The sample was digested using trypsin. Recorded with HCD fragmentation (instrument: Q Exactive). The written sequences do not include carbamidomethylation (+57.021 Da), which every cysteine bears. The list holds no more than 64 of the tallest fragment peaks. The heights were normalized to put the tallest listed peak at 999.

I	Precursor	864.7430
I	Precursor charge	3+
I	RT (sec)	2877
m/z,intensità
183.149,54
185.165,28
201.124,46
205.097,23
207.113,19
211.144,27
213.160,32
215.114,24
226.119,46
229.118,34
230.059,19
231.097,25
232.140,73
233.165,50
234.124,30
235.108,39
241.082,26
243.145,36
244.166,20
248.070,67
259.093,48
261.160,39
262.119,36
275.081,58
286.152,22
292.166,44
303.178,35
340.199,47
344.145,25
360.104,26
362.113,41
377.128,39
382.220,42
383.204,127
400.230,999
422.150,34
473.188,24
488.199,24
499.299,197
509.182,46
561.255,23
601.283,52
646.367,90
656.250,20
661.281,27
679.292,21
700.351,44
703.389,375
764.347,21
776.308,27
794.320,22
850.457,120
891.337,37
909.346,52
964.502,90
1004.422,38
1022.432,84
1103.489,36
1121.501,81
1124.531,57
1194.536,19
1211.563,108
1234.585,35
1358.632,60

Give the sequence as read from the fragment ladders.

Precursor at m/z 864.7430 and 3+, hence neutral mass 2591.207 Da.

y ions: C-terminus first, starting mass water plus a proton (19.018):
y2 232.140: +213.122 = a gap, perhaps G + R, or N + V
y3 303.178: +71.038 = A
y4 400.230: +97.052 = P
y5 499.299: +99.069 = V
y6 646.367: +147.068 = F
y7 703.389: +57.022 = G
y8 850.457: +147.068 = F
y9 964.502: +114.045 = N
y10 1124.531: +160.029 = C(+57.02)
y11 1211.563: +87.032 = S
y12 1358.632: +147.069 = F
Remainder from the last y ion to MH+: 1233.58 = a stretch of undetermined residues

b ladder from the N-terminus, baseline proton = 1.007:
b2 259.093: +258.086 = maybe E + E
b(n) 679.292: +420.199 = a stretch of undetermined residues
b(n) 794.320: +115.028 = D
b(n) 909.346: +115.026 = D
b(n) 1022.432: +113.086 = L/I
b(n) 1121.501: +99.069 = V
b(n) 1234.585: +113.084 = L/I

That gives [258.086][420.199]DDLVLFSCNFGFVPA[213.122]; these steps do not settle the rest. Leu and Ile weigh the same, so both are written L.

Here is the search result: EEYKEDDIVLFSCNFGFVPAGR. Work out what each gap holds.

- EE: calculated 258.085, observed 258.086
- YKE: calculated 420.201, observed 420.199
- GR: calculated 213.123, observed 213.122
Peptide mass: 2591.200 Da (calculated).

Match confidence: 99%
Fragment assignments: 400.230 -> y4; 703.389 -> y7; 499.299 -> y5; 383.204 -> y4-NH3; 850.457 -> y8; 1211.563 -> y11; 646.367 -> y6; 964.502 -> y9; 1022.432 -> b8; 1121.501 -> b9; 232.140 -> y2; 248.070 -> int. SC; 1358.632 -> y12; 275.081 -> int. CN; 1124.531 -> y10; 909.346 -> b7; 233.165 -> int. LF-CO; 259.093 -> b2; 226.119 -> int. PAG; 509.182 -> int. FSCN; 201.124 -> int. DI-CO; 292.166 -> int. YK; 382.220 -> y4-H2O; 362.113 -> int. SCN; 261.160 -> int. LF; 235.108 -> int. FS; 1004.422 -> b8-H2O; 891.337 -> b7-H2O; 262.119 -> int. NF; 1103.489 -> b9-H2O; 1234.585 -> b10; 303.178 -> y3; 229.118 -> int. DI; 422.150 -> int. CNF; 213.160 -> int. IV; 234.124 -> int. NF-CO; 185.165 -> int. IV-CO; 661.281 -> b5-H2O; 776.308 -> b6-H2O; 360.104 -> int. EDD; 241.082 -> b2-H2O; 344.145 -> int. DDI; 231.097 -> a2; 215.114 -> y2-NH3; 473.188 -> int. EDDI; 488.199 -> int. KEDD; 561.255 -> b9²⁺; 205.097 -> int. FG; 286.152 -> y3-NH3; 794.320 -> b6; 679.292 -> b5; 1194.536 -> y11-NH3; 230.059 -> int. SC-H2O; 207.113 -> int. FS-CO